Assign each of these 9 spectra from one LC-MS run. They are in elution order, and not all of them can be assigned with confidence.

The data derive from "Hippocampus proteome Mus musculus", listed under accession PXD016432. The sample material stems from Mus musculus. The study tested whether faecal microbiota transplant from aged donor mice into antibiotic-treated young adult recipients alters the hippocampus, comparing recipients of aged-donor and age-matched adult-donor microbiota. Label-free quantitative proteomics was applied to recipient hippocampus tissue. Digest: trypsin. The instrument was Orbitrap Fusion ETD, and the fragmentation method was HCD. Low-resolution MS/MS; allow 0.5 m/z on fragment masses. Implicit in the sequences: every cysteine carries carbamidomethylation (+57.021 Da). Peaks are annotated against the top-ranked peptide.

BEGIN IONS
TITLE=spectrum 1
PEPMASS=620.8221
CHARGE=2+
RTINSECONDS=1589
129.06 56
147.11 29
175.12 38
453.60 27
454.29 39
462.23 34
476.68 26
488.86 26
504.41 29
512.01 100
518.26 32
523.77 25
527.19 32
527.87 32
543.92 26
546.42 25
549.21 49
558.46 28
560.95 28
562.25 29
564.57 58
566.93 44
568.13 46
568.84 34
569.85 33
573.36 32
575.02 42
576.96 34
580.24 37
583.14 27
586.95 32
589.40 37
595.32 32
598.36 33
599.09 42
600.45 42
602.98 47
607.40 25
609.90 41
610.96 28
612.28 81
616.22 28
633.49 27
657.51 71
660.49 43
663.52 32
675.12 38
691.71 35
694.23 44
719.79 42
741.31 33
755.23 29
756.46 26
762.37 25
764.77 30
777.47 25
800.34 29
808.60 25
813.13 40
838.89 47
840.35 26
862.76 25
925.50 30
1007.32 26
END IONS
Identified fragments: no ion series assigned
What it could be: unassigned

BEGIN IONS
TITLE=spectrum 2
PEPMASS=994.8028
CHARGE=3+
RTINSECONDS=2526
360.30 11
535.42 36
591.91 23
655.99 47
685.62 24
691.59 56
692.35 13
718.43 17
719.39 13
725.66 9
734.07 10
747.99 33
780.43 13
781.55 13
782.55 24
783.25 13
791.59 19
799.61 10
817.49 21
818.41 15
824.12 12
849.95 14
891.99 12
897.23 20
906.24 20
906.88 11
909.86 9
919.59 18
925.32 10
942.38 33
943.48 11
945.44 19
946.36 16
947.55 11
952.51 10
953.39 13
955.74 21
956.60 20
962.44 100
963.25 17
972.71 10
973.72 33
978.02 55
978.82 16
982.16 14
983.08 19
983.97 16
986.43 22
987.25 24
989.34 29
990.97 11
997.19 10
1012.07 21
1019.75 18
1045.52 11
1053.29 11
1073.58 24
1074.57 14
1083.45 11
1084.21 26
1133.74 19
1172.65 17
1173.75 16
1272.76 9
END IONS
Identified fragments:
360.30 y3
535.42 b8^2+
591.91 b9^2+
655.99 b10^2+
691.59 b11^2+
718.43 y6
747.99 b12^2+
791.59 b13^2+
817.49 y7 or b6
906.24 b15^2+
945.44 y8
955.74 b16^2+
1019.75 b17^2+
1073.58 y9
1074.57 y9 M+1
1083.45 b18^2+ or y19^2+
1172.65 y10
1173.75 y10 M+1
What it could be: {"RHCAYEHDIQALSTQVQQVQDDGQR": "99%"}
Modified residues: only the fixed ones
Precursor error: +2.3 ppm
Cleavages seen: 11 of 24
Protein match: Spectrin beta chain (Sptbn2, Q68FG2)
Residues: 1841-1865

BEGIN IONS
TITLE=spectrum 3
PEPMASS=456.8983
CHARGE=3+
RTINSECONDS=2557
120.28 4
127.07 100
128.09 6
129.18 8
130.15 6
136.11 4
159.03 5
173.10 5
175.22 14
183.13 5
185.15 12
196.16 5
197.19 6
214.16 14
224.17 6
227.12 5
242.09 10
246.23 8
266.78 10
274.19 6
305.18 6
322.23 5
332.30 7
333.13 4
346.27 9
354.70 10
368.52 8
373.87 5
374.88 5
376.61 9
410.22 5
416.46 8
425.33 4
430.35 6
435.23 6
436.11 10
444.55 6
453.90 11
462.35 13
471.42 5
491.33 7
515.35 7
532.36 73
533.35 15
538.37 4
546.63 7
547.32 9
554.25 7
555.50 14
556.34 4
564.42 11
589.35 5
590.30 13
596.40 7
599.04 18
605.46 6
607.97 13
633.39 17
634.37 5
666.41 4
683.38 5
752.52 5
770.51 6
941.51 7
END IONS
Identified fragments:
175.22 y1
242.09 b3-H2O
462.35 b10^2+
515.35 y5-H2O
555.50 y11^2+
590.30 y6
What it could be: {"TSAALSTM[Oxidation]GSAISR": "98%"}
Modified residues: oxidation on M8
Precursor error: +1.2 ppm
Cleavages seen: 4 of 13
Protein match: Tumor protein D54 (Tpd52l2, Q9CYZ2)
Residues: 140-153

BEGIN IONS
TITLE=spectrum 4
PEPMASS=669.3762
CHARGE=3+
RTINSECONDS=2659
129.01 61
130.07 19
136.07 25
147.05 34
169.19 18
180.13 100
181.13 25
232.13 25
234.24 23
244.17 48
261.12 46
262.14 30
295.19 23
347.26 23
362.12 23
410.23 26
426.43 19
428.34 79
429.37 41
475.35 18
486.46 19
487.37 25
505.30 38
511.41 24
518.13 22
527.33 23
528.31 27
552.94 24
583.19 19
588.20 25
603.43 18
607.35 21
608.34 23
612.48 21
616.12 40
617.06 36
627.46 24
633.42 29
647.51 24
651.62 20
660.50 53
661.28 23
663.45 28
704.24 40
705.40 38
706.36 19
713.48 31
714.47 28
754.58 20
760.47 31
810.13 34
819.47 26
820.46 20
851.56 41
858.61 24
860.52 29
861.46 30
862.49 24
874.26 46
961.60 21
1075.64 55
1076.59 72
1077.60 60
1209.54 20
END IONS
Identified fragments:
129.01 y1-H2O
136.07 Imm-Y
147.05 y1
232.13 a2
244.17 b4^2+
362.12 y3
475.35 y4
487.37 b4
511.41 y9^2+ or b14^3+
583.19 y16^3+ or b5-NH3
588.20 y5
616.12 y17^3+
663.45 prec-H2O^3+
704.24 y13^2+
760.47 y14^2+
810.13 y15^2+
858.61 y8
874.26 y16^2+
What it could be: {"CVKVLAGQEYAAKIINTK": "98%"}
Modified residues: only the fixed ones
Precursor error: +1.9 ppm
Cleavages seen: 10 of 17
Protein match: Calcium/calmodulin-dependent protein kinase type II subunit alpha (Camk2a, P11798)
Residues: 30-47

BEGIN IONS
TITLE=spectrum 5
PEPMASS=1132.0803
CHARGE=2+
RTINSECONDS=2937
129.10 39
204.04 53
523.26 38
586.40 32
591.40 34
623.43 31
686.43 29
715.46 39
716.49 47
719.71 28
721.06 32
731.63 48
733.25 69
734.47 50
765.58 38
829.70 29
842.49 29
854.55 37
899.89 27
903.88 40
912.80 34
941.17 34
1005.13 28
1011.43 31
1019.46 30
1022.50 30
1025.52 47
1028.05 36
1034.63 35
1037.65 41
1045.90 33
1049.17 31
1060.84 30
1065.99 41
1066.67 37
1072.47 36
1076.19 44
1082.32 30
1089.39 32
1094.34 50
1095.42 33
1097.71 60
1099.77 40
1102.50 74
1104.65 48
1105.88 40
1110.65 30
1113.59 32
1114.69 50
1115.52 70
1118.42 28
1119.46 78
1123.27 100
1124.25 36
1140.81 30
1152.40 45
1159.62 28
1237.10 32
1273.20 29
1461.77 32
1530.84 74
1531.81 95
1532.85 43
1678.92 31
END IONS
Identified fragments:
523.26 y4
586.40 b6
686.43 y5
715.46 b7-H2O
733.25 b7
1123.27 prec-H2O^2+
1530.84 y12
What it could be: {"TLGGEKFPLIEQTYYPNHR": "90%"}
Modified residues: none
Precursor error: +1.2 ppm
Cleavages seen: 4 of 18
Protein match: Synapsin-2 (Syn2, Q64332)
Residues: 239-257

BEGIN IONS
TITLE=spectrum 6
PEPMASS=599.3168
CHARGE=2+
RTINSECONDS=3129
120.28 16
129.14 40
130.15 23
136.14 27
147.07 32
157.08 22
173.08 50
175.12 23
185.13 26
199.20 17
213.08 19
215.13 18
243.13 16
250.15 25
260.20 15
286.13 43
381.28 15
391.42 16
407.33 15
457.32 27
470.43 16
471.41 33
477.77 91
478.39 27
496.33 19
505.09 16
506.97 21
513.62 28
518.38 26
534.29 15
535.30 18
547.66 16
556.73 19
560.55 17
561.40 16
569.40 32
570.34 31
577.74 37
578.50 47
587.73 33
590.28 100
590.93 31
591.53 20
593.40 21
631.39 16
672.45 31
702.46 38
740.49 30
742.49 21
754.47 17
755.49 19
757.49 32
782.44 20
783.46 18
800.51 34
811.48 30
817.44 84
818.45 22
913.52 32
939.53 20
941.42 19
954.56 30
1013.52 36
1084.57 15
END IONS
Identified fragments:
120.28 Imm-F
157.08 a2 or y1-H2O
175.12 y1
185.13 b2
590.28 prec-H2O^2+
740.49 y6
757.49 b8-H2O
811.48 y7
1013.52 y9
1084.57 y10
What it could be: {"LASDAGIFFTR": "70%"}

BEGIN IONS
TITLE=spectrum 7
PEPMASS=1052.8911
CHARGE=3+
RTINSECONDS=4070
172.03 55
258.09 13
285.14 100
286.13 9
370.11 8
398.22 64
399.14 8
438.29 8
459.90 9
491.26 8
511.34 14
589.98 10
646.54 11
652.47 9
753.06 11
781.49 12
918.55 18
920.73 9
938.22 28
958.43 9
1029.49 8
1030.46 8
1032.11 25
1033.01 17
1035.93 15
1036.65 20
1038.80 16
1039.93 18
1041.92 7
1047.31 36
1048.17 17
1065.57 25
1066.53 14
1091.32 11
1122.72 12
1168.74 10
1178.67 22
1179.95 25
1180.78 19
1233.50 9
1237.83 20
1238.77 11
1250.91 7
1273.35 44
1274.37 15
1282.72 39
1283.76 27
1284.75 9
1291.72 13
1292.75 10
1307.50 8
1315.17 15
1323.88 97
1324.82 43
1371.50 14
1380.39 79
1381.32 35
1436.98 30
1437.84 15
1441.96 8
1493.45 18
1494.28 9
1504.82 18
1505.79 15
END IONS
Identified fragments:
398.22 y4-H2O
399.14 y4-H2O M+1
589.98 y17^3+
646.54 y19^3+ or b13^2+
753.06 b16^2+
1047.31 prec-H2O^3+
1291.72 b13
1292.75 b13 M+1
1307.50 b26^2+
1371.50 b27^2+
1504.82 b16
What it could be: {"FDGVLGMGFPAQAVGGVTPVFDHILSQGVLK": "60%"}

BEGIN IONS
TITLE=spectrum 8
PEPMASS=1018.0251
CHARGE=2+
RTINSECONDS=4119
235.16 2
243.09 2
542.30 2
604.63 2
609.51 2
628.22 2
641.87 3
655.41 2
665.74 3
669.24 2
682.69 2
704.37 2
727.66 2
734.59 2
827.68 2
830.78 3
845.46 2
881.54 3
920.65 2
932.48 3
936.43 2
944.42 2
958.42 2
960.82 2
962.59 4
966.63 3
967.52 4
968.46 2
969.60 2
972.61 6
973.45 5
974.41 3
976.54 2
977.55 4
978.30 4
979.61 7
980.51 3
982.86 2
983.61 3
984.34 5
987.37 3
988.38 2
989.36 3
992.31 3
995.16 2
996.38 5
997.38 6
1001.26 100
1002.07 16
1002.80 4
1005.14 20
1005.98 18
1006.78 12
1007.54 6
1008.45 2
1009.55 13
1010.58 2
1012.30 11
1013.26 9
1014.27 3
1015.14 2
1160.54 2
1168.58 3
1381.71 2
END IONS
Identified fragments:
542.30 b5
1012.30 y9
1013.26 y9 M+1
1168.58 y11
What it could be: {"LPMSIIIVGVGNADFSDMR": "60%"}

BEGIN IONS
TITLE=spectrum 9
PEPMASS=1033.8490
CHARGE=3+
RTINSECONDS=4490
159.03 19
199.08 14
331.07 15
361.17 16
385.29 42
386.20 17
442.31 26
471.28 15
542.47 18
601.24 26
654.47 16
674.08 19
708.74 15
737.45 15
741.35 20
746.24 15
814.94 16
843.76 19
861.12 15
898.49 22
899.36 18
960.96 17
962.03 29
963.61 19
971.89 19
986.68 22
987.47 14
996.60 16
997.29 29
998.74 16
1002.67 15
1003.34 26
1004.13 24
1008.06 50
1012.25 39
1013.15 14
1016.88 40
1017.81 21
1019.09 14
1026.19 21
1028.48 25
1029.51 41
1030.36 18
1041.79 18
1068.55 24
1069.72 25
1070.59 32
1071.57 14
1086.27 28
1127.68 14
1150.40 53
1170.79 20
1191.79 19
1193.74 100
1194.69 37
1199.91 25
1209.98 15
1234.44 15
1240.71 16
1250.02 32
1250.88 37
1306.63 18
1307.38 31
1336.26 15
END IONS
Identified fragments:
199.08 b2-H2O
361.17 a4
601.24 b6
741.35 y6
898.49 y17^2+
962.03 y28^3+
971.89 y18^2+
997.29 y9
1086.27 y20^2+
1150.40 y22^2+
1193.74 y23^2+
1250.02 y24^2+
1306.63 y25^2+
What it could be: {"ESGDVLLSGADIFAELGEVISGAKPAHCEK": "90%"}
Modified residues: only the fixed ones
Precursor error: +0.7 ppm
Cleavages seen: 10 of 29
Protein match: Ketimine reductase mu-crystallin (Crym, O54983)
Residues: 256-285